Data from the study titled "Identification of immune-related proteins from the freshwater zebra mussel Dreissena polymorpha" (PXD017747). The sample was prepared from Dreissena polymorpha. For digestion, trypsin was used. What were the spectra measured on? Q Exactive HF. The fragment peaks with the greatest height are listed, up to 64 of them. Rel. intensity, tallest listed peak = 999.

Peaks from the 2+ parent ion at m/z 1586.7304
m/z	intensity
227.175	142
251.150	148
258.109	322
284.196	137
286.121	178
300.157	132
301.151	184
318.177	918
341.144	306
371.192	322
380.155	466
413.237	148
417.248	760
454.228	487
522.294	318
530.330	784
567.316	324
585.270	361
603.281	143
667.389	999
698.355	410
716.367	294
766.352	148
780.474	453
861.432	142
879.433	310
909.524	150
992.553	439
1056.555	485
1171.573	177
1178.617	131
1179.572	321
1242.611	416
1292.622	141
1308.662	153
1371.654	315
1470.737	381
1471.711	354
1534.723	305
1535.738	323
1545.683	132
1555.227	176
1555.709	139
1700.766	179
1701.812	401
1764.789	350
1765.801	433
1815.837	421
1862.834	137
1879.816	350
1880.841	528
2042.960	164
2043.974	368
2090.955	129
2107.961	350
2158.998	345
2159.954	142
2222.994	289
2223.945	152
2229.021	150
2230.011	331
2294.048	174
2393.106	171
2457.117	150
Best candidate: ILGEATMYADNIDTEYEADM(ox)ELHLVNGK with an M+1 precursor
Estimated confidence: tentative, 60%
Measured neutral mass: 3171.446 Da (M+1 peak)
Identified fragments:
227.18 → b2
251.15 → internal-LH
258.11 → internal-GEA
284.20 → b3
300.16 → internal-LGE
301.15 → y3-NH3
318.18 → y3
371.19 → internal-LGEA
413.24 → b4
417.25 → y4
530.33 → y5
567.32 → b6-H2O
667.39 → y6
698.36 → b7-H2O
716.37 → b7
780.47 → y7
861.43 → b8-H2O
879.43 → b8
909.52 → y8
992.55 → y9-CH4SO
1056.56 → y9
1171.57 → y10
1178.62 → y11-CH4SO
1242.61 → y11
1292.62 → b12
1371.65 → y12
1534.72 → y13
1535.74 → y13+i
1764.79 → y15
1765.80 → y15+i
1815.84 → y16-CH4SO
1862.83 → y16-NH3
1879.82 → y16
2042.96 → y18-CH4SO
2043.97 → y18-CH4SO+i
2229.02 → y20-CH4SO
2230.01 → y20-CH4SO+i